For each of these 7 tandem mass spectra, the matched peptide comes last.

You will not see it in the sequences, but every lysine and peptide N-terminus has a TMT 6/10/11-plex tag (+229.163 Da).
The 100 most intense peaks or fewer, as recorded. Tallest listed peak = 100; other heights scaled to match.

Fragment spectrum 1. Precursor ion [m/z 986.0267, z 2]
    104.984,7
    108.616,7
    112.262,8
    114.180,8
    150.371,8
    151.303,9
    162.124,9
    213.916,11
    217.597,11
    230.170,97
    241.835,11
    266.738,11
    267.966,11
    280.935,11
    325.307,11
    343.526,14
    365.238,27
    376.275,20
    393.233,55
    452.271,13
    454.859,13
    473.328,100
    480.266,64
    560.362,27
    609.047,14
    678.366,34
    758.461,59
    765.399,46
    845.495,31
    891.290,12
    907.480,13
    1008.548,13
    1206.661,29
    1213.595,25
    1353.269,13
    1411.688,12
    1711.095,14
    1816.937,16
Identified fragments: intact tag = 230.170, a(1) = 365.238, y(1) = 376.275, b(1) = 393.233, a(2) = 452.271, y(2) = 473.328, b(2) = 480.266, y(3) = 560.362, b(4) = 678.366, y(5) = 758.461, b(5) = 765.399, y(6) = 845.495, y(7) = 1008.548, y(9) = 1206.661, b(9) = 1213.595, b(11) = 1411.688
What it could be:
#1 YSPTSPTYSPTSPK | almost certain

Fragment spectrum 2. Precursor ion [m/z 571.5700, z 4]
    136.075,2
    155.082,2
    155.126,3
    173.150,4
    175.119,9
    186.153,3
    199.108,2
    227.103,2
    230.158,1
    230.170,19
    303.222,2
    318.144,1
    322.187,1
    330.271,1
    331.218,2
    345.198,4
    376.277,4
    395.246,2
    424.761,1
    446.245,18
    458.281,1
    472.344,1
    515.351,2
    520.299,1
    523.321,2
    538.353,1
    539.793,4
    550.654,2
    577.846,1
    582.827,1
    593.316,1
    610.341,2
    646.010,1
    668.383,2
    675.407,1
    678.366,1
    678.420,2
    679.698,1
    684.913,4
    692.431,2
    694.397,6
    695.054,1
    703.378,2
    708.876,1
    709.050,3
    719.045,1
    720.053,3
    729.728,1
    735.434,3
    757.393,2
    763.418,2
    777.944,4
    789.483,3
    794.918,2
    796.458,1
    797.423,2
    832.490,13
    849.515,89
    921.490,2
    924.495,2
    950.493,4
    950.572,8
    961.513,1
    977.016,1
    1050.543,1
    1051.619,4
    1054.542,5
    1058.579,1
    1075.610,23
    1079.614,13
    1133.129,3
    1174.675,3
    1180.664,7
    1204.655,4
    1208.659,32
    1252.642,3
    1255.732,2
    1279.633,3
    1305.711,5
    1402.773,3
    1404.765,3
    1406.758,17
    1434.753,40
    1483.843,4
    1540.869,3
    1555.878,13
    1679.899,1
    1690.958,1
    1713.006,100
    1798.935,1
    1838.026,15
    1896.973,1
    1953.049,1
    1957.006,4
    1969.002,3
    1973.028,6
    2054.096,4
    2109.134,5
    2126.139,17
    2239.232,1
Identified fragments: Imm-Y = 136.075, PG internal = 155.082, y(1) = 175.119, EP-CO internal = 199.108, EP internal = 227.103, intact tag = 230.170, a(1) = 303.222, PGY internal = 318.144, b(1) = 331.218, b(2) = 446.245, y(2)-NH3 = 515.351, b(3) = 593.316, PGYK internal = 675.407, y(3)-NH3 = 678.420, b(8)-H2O²⁺ = 708.876, y(4)-NH3 = 735.434, FKEE internal = 763.418, b(10)²⁺ = 794.918, y(5)-NH3 = 832.490, y(5) = 849.515, b(4) = 950.572, a(5) = 1051.619, y(7)-NH3 = 1058.579, y(7) = 1075.610, b(5) = 1079.614, a(6) = 1180.664, y(8) = 1204.655, b(6) = 1208.659, b(7) = 1305.711, a(8) = 1406.758, b(8) = 1434.753, y(10) = 1690.958, y(11) = 1838.026, y(12) = 1953.049, b(12) = 2109.134
What it could be:
#1 TDFKEEPEPGYKR | almost certain

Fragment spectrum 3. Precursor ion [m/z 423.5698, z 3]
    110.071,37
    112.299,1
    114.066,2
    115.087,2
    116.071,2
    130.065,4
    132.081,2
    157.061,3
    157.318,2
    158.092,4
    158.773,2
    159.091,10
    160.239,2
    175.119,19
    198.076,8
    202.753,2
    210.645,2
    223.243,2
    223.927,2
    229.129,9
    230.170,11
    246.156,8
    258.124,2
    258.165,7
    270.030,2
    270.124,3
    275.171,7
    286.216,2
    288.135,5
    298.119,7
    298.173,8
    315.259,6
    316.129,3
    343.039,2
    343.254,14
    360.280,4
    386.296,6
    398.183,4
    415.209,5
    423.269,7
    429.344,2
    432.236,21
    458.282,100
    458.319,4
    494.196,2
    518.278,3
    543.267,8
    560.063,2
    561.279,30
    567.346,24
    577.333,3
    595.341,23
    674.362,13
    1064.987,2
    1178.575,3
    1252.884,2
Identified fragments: Imm-H = 110.071, y(1)-NH3 = 158.092, Imm-W = 159.091, y(1) = 175.119, y(2)-NH3 = 229.129, intact tag = 230.170, y(2) = 246.156, WA internal = 258.124, EW-CO internal = 288.135, EW-H2O internal = 298.119, b(3)²⁺ = 298.173, a(1) = 315.259, EW internal = 316.129, b(1) = 343.254, y(3)-NH3 = 415.209, y(3) = 432.236, b(2) = 458.282, y(4)-H2O = 543.267, y(4) = 561.279, a(3) = 567.346, b(3)-H2O = 577.333, b(3) = 595.341, y(5) = 674.362
What it could be:
#1 LDHLEWAR | almost certain

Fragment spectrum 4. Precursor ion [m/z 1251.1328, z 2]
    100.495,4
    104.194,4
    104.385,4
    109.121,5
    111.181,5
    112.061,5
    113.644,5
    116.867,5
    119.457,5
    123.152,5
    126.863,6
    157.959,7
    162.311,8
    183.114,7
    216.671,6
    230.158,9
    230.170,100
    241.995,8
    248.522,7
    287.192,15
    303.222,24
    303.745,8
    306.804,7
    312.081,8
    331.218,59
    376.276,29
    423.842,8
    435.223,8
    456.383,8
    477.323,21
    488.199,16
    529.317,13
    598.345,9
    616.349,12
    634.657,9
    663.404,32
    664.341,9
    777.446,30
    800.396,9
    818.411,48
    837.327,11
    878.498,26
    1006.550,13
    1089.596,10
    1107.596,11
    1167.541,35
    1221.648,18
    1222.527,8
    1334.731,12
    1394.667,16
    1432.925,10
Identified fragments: intact tag = 230.170, a(1) = 303.222, b(1) = 331.218, y(1) = 376.276, y(2) = 477.323, PTSSD internal = 488.199, b(3) = 529.317, b(4)-H2O = 598.345, b(4) = 616.349, y(3) = 663.404, y(4) = 777.446, b(6)-H2O = 800.396, b(6) = 818.411, y(5) = 878.498, y(6) = 1006.550, y(7)-H2O = 1089.596, y(7) = 1107.596, b(9) = 1167.541, y(8) = 1221.648, y(9) = 1334.731, b(11) = 1394.667
What it could be:
#1 TPTSSDFSDLNTQTNWTK | almost certain

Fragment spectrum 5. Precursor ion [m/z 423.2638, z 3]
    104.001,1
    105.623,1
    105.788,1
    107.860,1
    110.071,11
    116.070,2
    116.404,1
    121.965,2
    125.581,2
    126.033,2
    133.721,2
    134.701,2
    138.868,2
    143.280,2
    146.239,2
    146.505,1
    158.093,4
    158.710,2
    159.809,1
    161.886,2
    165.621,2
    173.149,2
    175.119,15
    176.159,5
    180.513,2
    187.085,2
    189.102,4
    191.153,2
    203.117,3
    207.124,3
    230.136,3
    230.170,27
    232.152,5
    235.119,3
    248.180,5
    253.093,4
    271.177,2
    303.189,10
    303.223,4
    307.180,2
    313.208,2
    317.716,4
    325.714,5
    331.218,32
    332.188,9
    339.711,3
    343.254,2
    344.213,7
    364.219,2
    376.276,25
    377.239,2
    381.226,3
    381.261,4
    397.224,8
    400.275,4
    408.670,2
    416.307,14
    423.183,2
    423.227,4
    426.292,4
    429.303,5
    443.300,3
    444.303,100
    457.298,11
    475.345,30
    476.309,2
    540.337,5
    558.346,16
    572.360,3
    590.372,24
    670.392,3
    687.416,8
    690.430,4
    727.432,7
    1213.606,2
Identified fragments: Imm-H = 110.071, PH-CO internal = 207.124, intact tag = 230.170, PH internal = 235.119, HD internal = 253.093, a(1) = 303.223, b(1) = 331.218, b(4)²⁺ = 339.711, y(4)²⁺ = 364.219, y(1) = 376.276, b(5)²⁺ = 397.224, a(2) = 416.307, b(2)-H2O = 426.292, b(2) = 444.303, y(2) = 475.345, y(3)-H2O = 572.360, y(3) = 590.372, y(4) = 727.432
What it could be:
#1 TLPHDVK | almost certain

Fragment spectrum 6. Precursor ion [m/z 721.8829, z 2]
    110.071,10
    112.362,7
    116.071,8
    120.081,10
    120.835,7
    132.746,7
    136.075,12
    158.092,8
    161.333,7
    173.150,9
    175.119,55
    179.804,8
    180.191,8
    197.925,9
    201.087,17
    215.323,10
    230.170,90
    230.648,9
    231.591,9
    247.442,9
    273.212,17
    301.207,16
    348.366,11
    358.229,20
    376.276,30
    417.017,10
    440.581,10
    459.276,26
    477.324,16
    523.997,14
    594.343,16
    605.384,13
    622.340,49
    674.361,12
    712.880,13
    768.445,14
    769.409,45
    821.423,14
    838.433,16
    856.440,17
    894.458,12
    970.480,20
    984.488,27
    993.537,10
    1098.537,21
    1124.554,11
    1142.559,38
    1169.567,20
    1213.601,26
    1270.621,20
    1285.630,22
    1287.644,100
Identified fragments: Imm-F = 120.081, Imm-Y = 136.075, y(1)-NH3 = 158.092, y(1) = 175.119, intact tag = 230.170, a(1) = 273.212, b(1) = 301.207, b(2) = 358.229, b(3) = 459.276, a(4) = 594.343, b(4) = 622.340, y(6) = 674.361, prec-H2O²⁺ = 712.880, b(5) = 769.409, y(7) = 821.423, b(6)-H2O = 838.433, b(6) = 856.440, b(7) = 970.480, y(8) = 984.488, b(8) = 1098.537, y(10)-H2O = 1124.554, y(10) = 1142.559, b(9) = 1169.567
What it could be:
#1 AGTYFSNQAVR | almost certain

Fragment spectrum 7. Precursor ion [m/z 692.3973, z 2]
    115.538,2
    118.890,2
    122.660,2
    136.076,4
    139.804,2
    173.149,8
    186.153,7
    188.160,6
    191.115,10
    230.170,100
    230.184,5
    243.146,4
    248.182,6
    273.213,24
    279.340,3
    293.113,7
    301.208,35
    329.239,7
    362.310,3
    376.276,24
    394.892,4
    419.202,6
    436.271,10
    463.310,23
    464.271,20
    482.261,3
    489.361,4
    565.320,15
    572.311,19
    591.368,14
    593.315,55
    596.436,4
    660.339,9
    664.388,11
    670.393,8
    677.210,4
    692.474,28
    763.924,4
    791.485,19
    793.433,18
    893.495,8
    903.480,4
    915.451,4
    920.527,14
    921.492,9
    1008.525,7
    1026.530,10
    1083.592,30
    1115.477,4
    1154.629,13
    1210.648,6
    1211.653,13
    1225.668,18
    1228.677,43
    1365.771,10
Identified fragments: Imm-Y = 136.076, intact tag = 230.170, a(1) = 273.213, YE internal = 293.113, b(1) = 301.208, y(1) = 376.276, y(2) = 463.310, b(2) = 464.271, a(3) = 565.320, y(3) = 591.368, b(3) = 593.315, y(5) = 791.485, b(5) = 793.433, a(6) = 893.495, b(6)-H2O = 903.480, y(6) = 920.527, b(6) = 921.492, b(7) = 1008.525, y(7) = 1083.592
What it could be:
#1 AYEVTQSK | almost certain

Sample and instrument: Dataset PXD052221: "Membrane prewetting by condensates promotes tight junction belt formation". Species: Canis lupus familiaris. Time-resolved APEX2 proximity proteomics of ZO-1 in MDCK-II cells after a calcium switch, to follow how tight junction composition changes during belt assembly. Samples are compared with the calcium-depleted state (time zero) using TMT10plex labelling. The digest was prepared with trypsin. Acquisition instrument: Orbitrap Fusion Lumos.